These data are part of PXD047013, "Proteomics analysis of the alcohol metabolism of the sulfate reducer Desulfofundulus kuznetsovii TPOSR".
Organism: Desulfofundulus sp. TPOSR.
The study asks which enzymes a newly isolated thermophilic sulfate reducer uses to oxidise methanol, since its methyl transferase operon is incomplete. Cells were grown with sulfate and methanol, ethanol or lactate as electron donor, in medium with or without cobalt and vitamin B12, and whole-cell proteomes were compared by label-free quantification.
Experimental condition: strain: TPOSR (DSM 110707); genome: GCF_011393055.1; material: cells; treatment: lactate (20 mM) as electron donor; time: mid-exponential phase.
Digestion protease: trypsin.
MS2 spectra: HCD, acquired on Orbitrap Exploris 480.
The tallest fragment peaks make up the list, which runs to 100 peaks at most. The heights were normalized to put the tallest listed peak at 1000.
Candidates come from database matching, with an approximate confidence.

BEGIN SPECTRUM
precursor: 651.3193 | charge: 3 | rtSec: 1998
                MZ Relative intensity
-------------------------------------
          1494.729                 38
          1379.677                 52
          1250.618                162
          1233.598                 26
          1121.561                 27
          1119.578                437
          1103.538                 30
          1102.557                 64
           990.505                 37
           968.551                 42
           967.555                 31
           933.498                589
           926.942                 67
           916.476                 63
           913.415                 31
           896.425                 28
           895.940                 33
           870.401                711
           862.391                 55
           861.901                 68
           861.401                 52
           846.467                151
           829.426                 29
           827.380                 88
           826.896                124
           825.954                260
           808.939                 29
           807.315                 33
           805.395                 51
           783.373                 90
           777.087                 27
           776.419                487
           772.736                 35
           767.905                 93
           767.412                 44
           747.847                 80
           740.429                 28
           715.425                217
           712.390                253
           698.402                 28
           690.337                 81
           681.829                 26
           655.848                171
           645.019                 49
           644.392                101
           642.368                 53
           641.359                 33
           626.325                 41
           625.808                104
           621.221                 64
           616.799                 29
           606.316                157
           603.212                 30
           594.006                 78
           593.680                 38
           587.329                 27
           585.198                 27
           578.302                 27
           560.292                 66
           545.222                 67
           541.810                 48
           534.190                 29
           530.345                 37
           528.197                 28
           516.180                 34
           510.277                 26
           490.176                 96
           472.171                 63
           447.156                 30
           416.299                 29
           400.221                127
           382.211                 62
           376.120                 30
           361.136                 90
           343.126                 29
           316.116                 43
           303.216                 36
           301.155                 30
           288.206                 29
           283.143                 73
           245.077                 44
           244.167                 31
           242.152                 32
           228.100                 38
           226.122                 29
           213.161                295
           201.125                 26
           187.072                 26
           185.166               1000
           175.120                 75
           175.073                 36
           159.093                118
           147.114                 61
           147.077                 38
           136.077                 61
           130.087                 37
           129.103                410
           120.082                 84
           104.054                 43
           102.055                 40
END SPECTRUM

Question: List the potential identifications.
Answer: VISSADEMWSMANNLRK
P(correct): 99%
Could also be: -

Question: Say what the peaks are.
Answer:
m/z 185.166: a(2)
m/z 870.401: y(15)²⁺
m/z 933.498: y(8)
m/z 1119.578: y(9)
m/z 129.103: y(1)-H2O
m/z 213.161: b(2)
m/z 715.425: y(6)
m/z 1250.618: y(10)
m/z 846.467: y(7)
m/z 826.896: y(14)²⁺
m/z 159.093: imm W
m/z 625.808: y(10)²⁺
m/z 644.392: y(5)
m/z 361.136: int(SSAD)
m/z 783.373: y(13)²⁺
m/z 690.337: y(11)²⁺
m/z 747.847: y(12)²⁺
m/z 861.901: y(15)-NH3²⁺
m/z 926.942: y(16)²⁺
m/z 560.292: y(9)²⁺
m/z 1102.557: y(9)-NH3
m/z 916.476: y(8)-NH3
m/z 147.114: y(1)
m/z 1379.677: y(11)
m/z 861.401: y(15)-H2O²⁺
m/z 245.077: int(DE)
m/z 316.116: int(ADE)
m/z 104.054: imm M
m/z 102.055: imm E
m/z 147.077: int(SS-CO)
m/z 130.087: y(1)-NH3
m/z 530.345: y(4)
m/z 303.216: y(2)
m/z 175.073: int(SS)
m/z 376.120: int(DEM)
m/z 447.156: int(ADEM)
m/z 416.299: y(3)
m/z 616.799: y(10)-H2O²⁺
m/z 698.402: y(6)-NH3
m/z 201.125: int(IS)
m/z 187.072: int(AD)
m/z 681.829: y(11)-NH3²⁺
m/z 1233.598: y(10)-NH3

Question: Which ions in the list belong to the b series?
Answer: b2.